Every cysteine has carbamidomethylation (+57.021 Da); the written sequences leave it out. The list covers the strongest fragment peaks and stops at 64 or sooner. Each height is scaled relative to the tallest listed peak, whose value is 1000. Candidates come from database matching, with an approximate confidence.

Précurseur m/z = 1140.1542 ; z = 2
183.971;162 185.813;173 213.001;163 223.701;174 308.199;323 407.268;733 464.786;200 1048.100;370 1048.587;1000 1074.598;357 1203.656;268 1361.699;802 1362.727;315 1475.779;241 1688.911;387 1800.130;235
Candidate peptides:
1. LAPPLVTLLSAEPEVQYVALR (90%)
Modifications: none; Precursor error: +0.1 ppm; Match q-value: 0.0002; Precursor neutral mass: 2278.294 Da; Residues the ladder does not order: L1-A2, P3-V6, T7-L9, S10-A11, P13-R21
Labelled peaks:
183.971;162 [n/a] 185.813;173 [n/a] 213.001;163 [n/a] 223.701;174 [n/a] 308.199;323 [int. PPL] 407.268;733 [int. PPLV] 464.786;200 [n/a] 1048.100;370 [y(19)++] 1048.587;1000 [n/a] 1074.598;357 [y(9)] 1203.656;268 [y(10)] 1361.699;802 [y(12)] 1362.727;315 [n/a] 1475.779;241 [n/a] 1688.911;387 [y(15)] 1800.130;235 [n/a]

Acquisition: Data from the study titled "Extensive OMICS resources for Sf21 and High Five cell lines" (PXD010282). Organisms in this study: Spodoptera frugiperda and Trichoplusia ni. Sample conditions: strain: High Five; material: cells; extract: tryptic peptides, high pH reversed-phase prefractionated; method: MaxQuant Andromeda peak list, HCD FTMS. Protease for the digest: trypsin. These are deconvoluted peaks, so an ion of higher charge, the precursor included, can appear at its 1+ m/z.